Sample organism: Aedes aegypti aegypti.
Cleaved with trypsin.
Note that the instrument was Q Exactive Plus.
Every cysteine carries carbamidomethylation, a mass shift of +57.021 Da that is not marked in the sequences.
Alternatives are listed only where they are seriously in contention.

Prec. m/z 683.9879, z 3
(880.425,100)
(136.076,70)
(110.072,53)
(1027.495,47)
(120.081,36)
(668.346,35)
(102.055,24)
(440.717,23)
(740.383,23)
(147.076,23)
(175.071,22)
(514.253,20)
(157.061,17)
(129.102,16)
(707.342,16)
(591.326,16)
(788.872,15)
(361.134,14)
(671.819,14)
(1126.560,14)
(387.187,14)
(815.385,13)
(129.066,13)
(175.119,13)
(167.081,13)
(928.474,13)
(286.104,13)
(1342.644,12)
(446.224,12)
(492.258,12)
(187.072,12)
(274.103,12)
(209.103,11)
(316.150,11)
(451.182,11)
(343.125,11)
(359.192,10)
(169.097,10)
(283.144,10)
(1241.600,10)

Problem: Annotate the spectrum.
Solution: imm E (102.055) | imm H (110.072) | imm F (120.081) | imm Y (136.076) | a(2) (147.076) | b(2)-18 (157.061) | b(2) (175.071) | y(1) (175.119) | internal-EG (187.072) | internal-SEG (274.103) | b(3)-18 (286.104) | internal-TDV (316.150) | b(4)-18 (343.125) | b(4) (361.134) | internal-SEGL (387.187) | y(7)^2+ (440.717) | internal-YATD (451.182) | y(8)^2+ (514.253) | y(5) (668.346) | y(11)^2+ (671.819) | y(12)^2+ (707.342) | y(13)^2+ (788.872) | y(7) (880.425) | y(8) (1027.495) | y(9) (1126.560) | y(10) (1241.600) | y(11) (1342.644)

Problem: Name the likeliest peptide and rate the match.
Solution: SSEGLYATDVFPDHEINR - near certain

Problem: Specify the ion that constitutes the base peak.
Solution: The signal at m/z 880.425 is annotated y(7): the last 7 residues (PDHEINR), charge 1+.

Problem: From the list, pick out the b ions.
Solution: b2 and b4.